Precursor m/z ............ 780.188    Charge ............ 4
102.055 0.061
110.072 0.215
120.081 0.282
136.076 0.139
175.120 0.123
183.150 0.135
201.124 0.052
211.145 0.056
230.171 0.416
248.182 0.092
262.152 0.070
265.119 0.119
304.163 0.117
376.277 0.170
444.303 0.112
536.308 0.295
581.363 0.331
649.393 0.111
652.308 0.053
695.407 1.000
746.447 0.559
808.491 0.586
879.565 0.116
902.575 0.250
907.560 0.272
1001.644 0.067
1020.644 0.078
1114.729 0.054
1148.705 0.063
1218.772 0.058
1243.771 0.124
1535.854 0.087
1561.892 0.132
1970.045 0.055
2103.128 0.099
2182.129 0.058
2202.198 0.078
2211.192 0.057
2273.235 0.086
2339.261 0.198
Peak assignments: y1 +K(+229.16) 376.277; y2 +C(+57.02) 536.308; y3 +L 649.393; y4 +P 746.447; y15 1970.045; y17 +IQ 2211.192; b2 +(+229.16)-TL 444.303; b3 +H 581.363; b4 +N 695.407; b5 +L 808.491; b6 +V 907.560; b7 +I 1020.644; b8 +Q 1148.705; b16 2103.128; b17 +V 2202.198; b18 +A 2273.235; a6 879.565; int PL-CO 183.150; int PL 211.145; immonium E 102.055; immonium H 110.072; immonium Y 136.076; intact tag 230.171
Top candidate: (+229.16)-TLHNLVIQYASQGRYEVAVPLC(+57.02)K(+229.16) 0.99
Modified residues: a TMT 6/10/11-plex tag on the N-terminus, carbamidomethylation on C22 and a TMT 6/10/11-plex tag on K23; Molecular formula: C135[13C]8H231N35[15N]2O38S; Matched intensity: 72%; Bonds covered: 14 of 22; Precursor neutral mass: 3116.723 Da

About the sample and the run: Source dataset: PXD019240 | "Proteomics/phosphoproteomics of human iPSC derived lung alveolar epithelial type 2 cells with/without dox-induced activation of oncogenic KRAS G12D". The analysed material came from Homo sapiens. The sample: strain: iPSC line with NKX2-1 GFP and SFTPC tdTomato reporters; material: iPSC-derived alveolar epithelial type 2 cells; genotype: doxycycline-inducible KRAS G12D in AAVS1; extract: whole proteome; tmt mix: doxycycline vs vehicle. The digest was prepared with trypsin. Which instrument? Q Exactive HF-X. Peaks come from MaxQuant's processed lists, in which most multiply charged fragments are given as 1+.